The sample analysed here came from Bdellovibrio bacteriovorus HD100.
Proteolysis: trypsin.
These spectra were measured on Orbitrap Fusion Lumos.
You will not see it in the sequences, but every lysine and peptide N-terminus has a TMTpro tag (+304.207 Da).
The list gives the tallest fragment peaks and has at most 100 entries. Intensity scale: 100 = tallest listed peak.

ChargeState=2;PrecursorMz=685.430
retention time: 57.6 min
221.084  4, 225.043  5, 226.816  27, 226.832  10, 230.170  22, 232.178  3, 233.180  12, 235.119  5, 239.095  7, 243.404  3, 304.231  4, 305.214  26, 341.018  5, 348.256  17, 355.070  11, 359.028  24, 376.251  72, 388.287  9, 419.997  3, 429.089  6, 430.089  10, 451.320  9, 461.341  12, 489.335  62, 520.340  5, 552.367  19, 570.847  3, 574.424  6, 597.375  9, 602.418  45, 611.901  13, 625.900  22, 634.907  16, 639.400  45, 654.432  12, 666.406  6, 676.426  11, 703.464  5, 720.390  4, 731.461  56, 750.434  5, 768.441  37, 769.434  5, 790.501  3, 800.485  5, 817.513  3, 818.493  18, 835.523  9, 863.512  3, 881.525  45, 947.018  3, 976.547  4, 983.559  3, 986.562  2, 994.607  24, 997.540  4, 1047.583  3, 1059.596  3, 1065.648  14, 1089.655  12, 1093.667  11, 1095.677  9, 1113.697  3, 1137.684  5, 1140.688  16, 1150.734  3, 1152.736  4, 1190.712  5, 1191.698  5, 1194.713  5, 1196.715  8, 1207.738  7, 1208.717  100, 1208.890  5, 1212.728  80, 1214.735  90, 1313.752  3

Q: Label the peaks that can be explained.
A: b1 (376.251) | b2 (489.335) | b4 (731.461) | y5 (881.525) | b3 (602.418) | y3 (639.400) | y4 (768.441) | whole tag (305.214) | y6 (994.607) | b6^2+ (625.900) | y2 (552.367) | b5 (818.493) | a1 (348.256) | a2 (461.341) | parent-H2O^2+ (676.426) | a3 (574.424) | a4 (703.464) | int. SK (520.340) | y4-H2O (750.434) | b5-H2O (800.485) | y5-H2O (863.512) | a5 (790.501)

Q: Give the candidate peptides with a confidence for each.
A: AILESKT
Estimated probability: 99%

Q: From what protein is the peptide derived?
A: Putative hydrolase (Bd0963, Q6MP97), residues 271 to 277.